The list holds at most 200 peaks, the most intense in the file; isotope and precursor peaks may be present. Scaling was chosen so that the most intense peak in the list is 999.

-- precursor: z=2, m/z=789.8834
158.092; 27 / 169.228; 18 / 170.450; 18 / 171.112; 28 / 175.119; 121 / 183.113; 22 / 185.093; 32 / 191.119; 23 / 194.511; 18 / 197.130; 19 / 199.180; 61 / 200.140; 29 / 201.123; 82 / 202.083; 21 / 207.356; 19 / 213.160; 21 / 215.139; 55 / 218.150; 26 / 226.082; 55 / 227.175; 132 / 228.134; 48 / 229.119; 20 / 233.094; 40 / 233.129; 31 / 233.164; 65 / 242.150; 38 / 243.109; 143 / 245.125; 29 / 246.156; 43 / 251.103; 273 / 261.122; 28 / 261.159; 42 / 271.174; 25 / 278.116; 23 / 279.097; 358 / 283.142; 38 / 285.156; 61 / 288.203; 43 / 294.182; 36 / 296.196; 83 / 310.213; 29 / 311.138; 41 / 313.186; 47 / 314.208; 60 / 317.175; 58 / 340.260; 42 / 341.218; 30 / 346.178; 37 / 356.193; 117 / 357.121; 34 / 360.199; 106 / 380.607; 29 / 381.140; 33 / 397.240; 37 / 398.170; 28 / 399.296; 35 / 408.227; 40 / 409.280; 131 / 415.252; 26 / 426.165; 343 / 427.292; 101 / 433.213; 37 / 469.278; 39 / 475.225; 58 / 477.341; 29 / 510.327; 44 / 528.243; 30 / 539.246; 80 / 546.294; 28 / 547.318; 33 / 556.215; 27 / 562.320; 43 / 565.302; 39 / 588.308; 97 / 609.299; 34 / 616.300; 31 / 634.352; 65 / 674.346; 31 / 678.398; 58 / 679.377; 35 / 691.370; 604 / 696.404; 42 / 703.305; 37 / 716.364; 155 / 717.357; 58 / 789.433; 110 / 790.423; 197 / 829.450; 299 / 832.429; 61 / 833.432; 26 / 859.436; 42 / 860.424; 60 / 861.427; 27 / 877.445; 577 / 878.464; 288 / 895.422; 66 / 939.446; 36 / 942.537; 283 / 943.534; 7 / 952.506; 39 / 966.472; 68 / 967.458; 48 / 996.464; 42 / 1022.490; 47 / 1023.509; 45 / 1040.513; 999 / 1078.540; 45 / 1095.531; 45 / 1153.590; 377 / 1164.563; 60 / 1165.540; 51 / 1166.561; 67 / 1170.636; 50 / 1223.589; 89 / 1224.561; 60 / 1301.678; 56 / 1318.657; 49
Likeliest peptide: DYFLYWGSLATSR (very strong)
Mods: none | Molecular formula: C75H103N17O21 | Matched intensity: 45% | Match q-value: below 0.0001
Marked peaks:
| m/z | ion |
|---|---|
| 158.092 | y1-NH3 |
| 175.119 | y1 |
| 183.113 | SL-H2O internal |
| 201.123 | SL internal |
| 233.164 | FL-CO internal |
| 245.125 | y2-NH3 |
| 251.103 | a2 |
| 261.159 | FL internal |
| 279.097 | b2 |
| 283.142 | YF-CO internal |
| 311.138 | YF internal |
| 398.170 | a3 |
| 426.165 | b3 |
| 539.246 | b4 |
| 547.318 | y5 |
| 634.352 | y6 |
| 674.346 | y7-NH3 |
| 691.370 | y7 |
| 859.436 | y8-H2O |
| 860.424 | y8-NH3 |
| 861.427 | y8-NH3 iso1 |
| 877.445 | y8 |
| 1022.490 | y9-H2O |
| 1040.513 | y9 |
| 1153.590 | y10 |
Probable co-eluting peptide: NQILNLTTDNANILLQIDNAR [z=3] - b2 243.109, y2 246.156, b3 356.193, y3 360.199, b4 469.278, y4 475.225, y5 588.308, b6 696.404, y6 716.364, y7 829.450, y8 942.537

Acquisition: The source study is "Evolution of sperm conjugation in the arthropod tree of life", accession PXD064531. Peptides were produced with trypsin as the protease. Acquisition was done on Orbitrap Fusion Lumos.